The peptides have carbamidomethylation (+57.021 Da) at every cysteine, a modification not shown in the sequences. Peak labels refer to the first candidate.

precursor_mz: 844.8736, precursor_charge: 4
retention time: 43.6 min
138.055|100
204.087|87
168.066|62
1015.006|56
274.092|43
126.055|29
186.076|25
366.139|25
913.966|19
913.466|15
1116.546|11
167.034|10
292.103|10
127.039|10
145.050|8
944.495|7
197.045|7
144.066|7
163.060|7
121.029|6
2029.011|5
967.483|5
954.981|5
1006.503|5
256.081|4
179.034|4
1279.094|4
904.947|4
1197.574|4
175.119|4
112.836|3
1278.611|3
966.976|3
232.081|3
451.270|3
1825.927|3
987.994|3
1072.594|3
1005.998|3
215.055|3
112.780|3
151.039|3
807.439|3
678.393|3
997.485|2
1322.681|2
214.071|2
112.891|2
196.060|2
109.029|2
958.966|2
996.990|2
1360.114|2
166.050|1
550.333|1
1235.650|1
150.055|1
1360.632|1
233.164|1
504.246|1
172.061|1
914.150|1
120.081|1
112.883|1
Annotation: {"175.119": "y1 +R", "451.270": "y3 +YI", "550.333": "y4 +V", "678.393": "y5 +Q", "807.439": "y6 +E", "944.495": "y7 +H", "1072.594": "y8 +K", "1235.650": "y9 +Y", "1322.681": "y10 +S", "504.246": "b4", "233.164": "a2", "138.055": "ox HexNAc fragment", "144.066": "ox HexNAc fragment", "168.066": "ox HexNAc-2H2O", "186.076": "ox HexNAc-H2O", "204.087": "ox HexNAc", "274.092": "ox NeuAc-H2O", "292.103": "ox NeuAc", "366.139": "ox HexHexNAc", "913.466": "Y0++", "1015.006": "Y1++", "1116.546": "Y2++", "1197.574": "Y3++", "1278.611": "Y4++", "1825.927": "Y0", "2029.011": "Y1", "120.081": "imm. F", "913.966": "Y0++ isotope"}
Plausible peptides:
1. FLN(+1548.54)ESYKHEQVYIR via the M+2 peak (0.90)
Elemental formula: C143H220N26O67; Calculated mass: 3373.4607 Da; Share of listed intensity explained: 76%; Bond coverage: 9 of 13; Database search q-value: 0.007; Protein match: Prostatic acid phosphatase (ACP3, P15309); Position in protein: 92-105; Neutral mass: 3375.465 Da (M+2 peak); Order taken from the database: F1-E4, Y12-I13

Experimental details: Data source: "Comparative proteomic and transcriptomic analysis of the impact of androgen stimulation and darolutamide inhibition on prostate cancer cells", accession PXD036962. Sample: Homo sapiens. Recorded for this sample: strain: VCaP; material: prostate cancer cell line. Protein cleavage by trypsin. Acquired on Q Exactive Plus with HCD.